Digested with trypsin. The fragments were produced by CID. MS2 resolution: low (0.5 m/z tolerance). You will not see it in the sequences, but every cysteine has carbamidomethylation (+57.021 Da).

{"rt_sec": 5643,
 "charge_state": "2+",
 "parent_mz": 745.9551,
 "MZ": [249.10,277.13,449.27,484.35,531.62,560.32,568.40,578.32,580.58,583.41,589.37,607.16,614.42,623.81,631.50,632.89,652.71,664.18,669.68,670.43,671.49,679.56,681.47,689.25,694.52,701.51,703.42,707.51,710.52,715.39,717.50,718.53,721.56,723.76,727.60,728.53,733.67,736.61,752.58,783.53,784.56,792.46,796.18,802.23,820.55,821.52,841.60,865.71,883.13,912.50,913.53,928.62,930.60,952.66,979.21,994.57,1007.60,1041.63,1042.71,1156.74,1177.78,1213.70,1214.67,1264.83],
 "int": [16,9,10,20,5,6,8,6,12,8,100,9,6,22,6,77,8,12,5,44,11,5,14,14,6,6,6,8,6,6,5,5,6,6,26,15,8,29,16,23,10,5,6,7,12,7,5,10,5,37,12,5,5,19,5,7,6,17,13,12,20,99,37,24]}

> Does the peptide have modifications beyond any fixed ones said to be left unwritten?
Yes, the peptide bears a heavy SILAC label on K15.

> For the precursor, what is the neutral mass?
From (m/z − 1.00728) × 2 we get 1489.896 Da.

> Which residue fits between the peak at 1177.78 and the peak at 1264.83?
The spacing of 87.05 matches serine (S), whose residue mass is 87.03.

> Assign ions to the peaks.
568.40: y6 | 681.47: y7 +I | 752.58: y8 +A | 865.71: y9 +I | 952.66: y10 +S | 1177.78: y12 +PQ | 589.37: y12^2+ | 1264.83: y13 +S | 632.89: y13^2+ | 994.57: b10 | 580.58: y12-H2O^2+ | 721.56: b7-H2O | 792.46: b8-H2O

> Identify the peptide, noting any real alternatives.
LISPQSIAIATAAVK(+8.01)
Confidence in the match: 0.99
Other contenders: none

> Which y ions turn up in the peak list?
y6, y7, y8, y9, y10, y12 and y13.

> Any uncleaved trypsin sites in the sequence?
The peptide contains none.

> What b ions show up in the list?
b10.

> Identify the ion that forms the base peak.
Assignment for m/z 589.37: y12^2+, i.e. the last 12 residues (PQSIAIATAAVK), charge 2+.